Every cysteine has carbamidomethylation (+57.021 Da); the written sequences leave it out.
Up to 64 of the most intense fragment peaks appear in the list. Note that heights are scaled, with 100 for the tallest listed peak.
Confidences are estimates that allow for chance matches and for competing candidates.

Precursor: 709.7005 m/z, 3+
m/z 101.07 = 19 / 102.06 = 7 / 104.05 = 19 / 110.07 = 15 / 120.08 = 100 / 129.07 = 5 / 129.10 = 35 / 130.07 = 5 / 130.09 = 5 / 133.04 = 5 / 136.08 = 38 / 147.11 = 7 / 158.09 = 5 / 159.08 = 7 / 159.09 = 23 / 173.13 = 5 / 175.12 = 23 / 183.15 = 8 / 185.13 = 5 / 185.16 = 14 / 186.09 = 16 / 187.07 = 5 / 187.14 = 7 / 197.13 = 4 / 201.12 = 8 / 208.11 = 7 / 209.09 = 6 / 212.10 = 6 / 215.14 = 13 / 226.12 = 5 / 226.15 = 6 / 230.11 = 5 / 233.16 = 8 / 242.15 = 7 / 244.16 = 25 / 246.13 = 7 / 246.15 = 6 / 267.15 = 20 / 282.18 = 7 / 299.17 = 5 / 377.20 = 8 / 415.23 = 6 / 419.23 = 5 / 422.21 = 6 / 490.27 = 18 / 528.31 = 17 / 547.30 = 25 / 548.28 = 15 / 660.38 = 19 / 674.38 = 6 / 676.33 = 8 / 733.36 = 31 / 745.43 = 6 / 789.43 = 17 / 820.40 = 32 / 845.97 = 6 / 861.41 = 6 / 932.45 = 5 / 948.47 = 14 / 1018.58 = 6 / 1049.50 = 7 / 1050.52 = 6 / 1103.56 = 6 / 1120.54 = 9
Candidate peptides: {"QPPLALAMGQATQCLGLMAR": 0.99}
Chemical formula: C90H155N27O26S3 | Precursor mass error: -0.1 ppm | Bond coverage: 10 of 19 | Protein's organism: Mus musculus | Order not fixed by the main ion series: Q1-P2, P3-Q10, G16-L17
Fragment assignments:
  175.12 y1
  246.15 y2
  377.20 y3
  547.30 y5
  660.38 y6
  820.40 y7
  948.47 y8
  1049.50 y9
  1120.54 y10
  226.12 b2
  158.09 y1-NH3
  208.11 b2-H2O
  209.09 b2-NH3
  419.23 b4-NH3
  490.27 b5-NH3
  674.38 b7-NH3
  101.07 a1
  282.18 PLA internal
  104.05 M immonium
  133.04 C(cam) immonium

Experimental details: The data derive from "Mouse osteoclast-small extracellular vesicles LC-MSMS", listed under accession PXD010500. Source species: Mus musculus. Proteomic profiling of small extracellular vesicles secreted by maturing osteoclasts differentiated from the mouse RAW264.7 cell line with RANKL and M-CSF. A single run of the vesicle fraction was analyzed to catalogue vesicle proteins. Sample details: strain: RAW264.7; material: small extracellular vesicles from maturing osteoclasts; treatment: RANKL 100 ng/mL and M-CSF 10 ng/mL; medium: alpha-MEM with 10% FBS; extract: 100,000 g pellet, tryptic digest. The enzyme used for digestion was trypsin. Run on Q Exactive.